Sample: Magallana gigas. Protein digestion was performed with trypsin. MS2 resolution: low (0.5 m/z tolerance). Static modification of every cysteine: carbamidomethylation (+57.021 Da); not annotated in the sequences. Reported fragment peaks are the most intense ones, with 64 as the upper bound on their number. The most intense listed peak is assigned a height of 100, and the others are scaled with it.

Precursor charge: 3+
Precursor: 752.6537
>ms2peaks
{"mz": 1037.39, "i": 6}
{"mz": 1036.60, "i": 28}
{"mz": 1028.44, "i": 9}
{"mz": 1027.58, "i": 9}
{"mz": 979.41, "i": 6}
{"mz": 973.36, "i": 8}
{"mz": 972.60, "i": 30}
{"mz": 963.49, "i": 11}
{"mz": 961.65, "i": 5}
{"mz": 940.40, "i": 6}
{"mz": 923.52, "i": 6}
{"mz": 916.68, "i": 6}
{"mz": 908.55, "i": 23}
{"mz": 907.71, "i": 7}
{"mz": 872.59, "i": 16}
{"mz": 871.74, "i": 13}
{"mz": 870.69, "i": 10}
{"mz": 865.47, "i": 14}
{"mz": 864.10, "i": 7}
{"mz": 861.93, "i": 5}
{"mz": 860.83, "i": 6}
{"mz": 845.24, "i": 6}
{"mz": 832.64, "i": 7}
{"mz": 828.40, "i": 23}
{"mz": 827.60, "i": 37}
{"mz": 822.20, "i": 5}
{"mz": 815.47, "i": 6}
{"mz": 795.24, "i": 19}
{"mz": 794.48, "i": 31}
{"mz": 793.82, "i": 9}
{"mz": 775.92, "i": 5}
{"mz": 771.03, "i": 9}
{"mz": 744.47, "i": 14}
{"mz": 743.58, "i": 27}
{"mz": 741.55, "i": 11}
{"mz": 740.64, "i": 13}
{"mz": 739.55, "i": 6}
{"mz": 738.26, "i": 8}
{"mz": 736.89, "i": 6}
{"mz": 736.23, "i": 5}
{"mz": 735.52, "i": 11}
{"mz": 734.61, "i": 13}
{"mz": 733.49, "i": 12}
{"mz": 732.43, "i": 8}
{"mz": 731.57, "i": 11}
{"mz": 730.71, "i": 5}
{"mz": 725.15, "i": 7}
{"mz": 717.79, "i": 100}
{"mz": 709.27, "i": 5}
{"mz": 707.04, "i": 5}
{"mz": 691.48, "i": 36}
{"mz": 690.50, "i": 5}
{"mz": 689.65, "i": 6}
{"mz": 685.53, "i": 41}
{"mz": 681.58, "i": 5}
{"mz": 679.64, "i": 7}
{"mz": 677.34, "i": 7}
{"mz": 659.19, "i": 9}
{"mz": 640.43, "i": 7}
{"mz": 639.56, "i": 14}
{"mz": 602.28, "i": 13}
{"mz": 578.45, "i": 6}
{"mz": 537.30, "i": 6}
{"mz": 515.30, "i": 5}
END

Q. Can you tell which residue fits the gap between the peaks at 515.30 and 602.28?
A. A gap of 86.98 fits serine (S), residue mass 87.03.

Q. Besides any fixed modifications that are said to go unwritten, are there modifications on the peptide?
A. None.

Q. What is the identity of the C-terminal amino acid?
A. Residue: arginine (R).

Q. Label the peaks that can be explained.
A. 827.60 (b14 2+) | 691.48 (y17 3+) | 972.60 (y16 2+) | 1036.60 (y17 2+) | 872.59 (y14 2+) | 639.56 (b11 2+) | 602.28 (y5) | 733.49 (y12 2+) | 979.41 (y8) | 515.30 (y4)

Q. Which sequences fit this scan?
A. AIQEADYSHFDDFDSPNER
Match probability: 0.99

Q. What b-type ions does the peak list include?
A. b11 and b14.

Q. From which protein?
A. Low-density lipoprotein receptor-related protein 4 (A0A8W8JX72), residues 1581 to 1599; the same sequence is also encoded elsewhere (other genes: 1).